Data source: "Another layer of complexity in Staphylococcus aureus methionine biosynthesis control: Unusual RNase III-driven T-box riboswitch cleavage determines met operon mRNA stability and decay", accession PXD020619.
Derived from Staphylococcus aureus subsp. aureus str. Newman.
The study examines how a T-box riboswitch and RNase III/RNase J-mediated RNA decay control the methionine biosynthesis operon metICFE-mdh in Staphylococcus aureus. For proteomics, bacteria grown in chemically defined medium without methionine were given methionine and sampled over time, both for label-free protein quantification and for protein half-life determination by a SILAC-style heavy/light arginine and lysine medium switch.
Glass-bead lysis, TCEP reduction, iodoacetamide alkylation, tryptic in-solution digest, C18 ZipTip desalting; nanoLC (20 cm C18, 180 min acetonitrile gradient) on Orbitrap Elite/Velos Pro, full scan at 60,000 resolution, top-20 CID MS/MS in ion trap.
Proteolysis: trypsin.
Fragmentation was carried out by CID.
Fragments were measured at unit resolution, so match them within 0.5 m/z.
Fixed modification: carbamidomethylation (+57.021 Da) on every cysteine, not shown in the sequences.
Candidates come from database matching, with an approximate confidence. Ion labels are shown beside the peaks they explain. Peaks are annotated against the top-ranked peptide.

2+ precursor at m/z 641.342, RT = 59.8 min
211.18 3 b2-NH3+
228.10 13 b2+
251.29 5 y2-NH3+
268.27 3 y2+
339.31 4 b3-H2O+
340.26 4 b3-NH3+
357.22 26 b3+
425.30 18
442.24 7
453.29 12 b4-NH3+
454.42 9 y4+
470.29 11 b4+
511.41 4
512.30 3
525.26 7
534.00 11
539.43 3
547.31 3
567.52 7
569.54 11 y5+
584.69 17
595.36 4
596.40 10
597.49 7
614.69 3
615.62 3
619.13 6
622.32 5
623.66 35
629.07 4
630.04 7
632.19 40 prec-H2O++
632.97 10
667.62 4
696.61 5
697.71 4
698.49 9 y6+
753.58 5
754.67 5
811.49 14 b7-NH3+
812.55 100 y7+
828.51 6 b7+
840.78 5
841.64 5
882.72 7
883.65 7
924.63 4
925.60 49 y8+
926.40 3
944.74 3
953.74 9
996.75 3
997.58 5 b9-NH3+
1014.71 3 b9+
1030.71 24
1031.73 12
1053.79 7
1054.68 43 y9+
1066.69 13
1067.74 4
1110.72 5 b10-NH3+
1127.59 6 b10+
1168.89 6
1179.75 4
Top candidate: LNEINEDSVIK[Label:13C(6)15N(2)]
Est. probability: 99%
Mods: a heavy SILAC label on K11
Share of listed intensity explained: 55%
Bond coverage: 8 of 10
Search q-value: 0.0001
Taxon: Staphylococcus aureus
Measured neutral mass: 1280.669 Da